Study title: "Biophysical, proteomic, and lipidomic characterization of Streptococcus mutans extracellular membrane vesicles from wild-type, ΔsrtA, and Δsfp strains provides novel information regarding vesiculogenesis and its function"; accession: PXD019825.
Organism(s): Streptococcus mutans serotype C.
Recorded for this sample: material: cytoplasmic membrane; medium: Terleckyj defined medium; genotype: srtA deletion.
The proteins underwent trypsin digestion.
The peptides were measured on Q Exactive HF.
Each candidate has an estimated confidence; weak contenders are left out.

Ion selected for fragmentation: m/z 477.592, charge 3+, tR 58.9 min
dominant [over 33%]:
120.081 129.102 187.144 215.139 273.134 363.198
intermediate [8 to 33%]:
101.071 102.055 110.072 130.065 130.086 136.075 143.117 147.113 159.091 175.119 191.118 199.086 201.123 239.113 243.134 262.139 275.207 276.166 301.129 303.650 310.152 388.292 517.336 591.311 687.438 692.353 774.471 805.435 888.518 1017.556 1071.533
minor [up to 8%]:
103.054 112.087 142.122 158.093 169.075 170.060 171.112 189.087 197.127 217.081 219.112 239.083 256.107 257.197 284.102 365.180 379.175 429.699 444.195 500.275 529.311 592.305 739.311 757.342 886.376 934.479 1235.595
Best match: NWLENSGLELKK 99%
Mods: none
Chemical formula: C64H103N17O20
Calculated monoisotopic mass: 1429.7565 Da
Cleavages seen: 9 of 11
Protein match: Arsenate reductase family protein (IGS65_000510, A0AAX1K2Y7)
Position in protein: 44-55
Taxon: Streptococcus mutans
Measured neutral mass: 1429.754 Da
Peak labels:
ion	m/z
immonium E	102.055
y_1-H2O	129.102
y_1-NH3	130.086
y_1	147.113
immonium W	159.091
y_2-H2O	257.197
a_2	273.134
y_2	275.207
b_2-NH3	284.102
b_2	301.129
y_3	388.292
y_9-H2O^2	500.275
y_4	517.336
y_6	687.438
y_7	774.471
y_8	888.518
y_9	1017.556
Likely also present: TLFATHYHELTDLSTR (4+, m/z 476.99): y_1 175.119, b_2 215.139, y_2 276.166, y_3 363.198, y_5 591.311, y_6 692.353, y_7 805.435, y_8 934.479